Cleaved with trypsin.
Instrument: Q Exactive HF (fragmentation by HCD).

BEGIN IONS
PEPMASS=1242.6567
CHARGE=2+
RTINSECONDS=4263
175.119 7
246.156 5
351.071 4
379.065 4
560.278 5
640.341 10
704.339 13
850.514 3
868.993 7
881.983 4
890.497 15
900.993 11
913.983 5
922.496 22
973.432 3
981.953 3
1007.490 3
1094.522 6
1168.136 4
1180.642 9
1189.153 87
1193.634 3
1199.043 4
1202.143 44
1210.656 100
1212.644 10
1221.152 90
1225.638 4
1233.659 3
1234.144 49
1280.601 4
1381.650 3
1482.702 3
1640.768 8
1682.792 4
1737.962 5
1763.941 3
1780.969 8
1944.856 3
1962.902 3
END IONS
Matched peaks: precursor-CH4SO++ at 1210.66 | precursor-NH3++ at 1234.14 | y(15)++ at 922.50 | y(15)-CH4SO++ at 890.50 | y(6) at 704.34 | y(6)-CH4SO at 640.34 | b(15) at 1780.97 | y(1) at 175.12 | y(15)-NH3++ at 913.98 | b(15)-H2O++ at 881.98 | precursor-H2O++ at 1233.66 | b(15)-NH3 at 1763.94
First choice: LQQVGDKPRPK(+43.01)TLFEPGEM(+15.99)VR
Assignment confidence: very weak
Competing matches: LQQVGDK(+43.01)PRPKTLFEPGEM(+15.99)VR (very weak); LQQVGDKPRPK(+43.01)TLFEP(+15.99)GEMVR (very weak)
Measured neutral mass: 2483.299 Da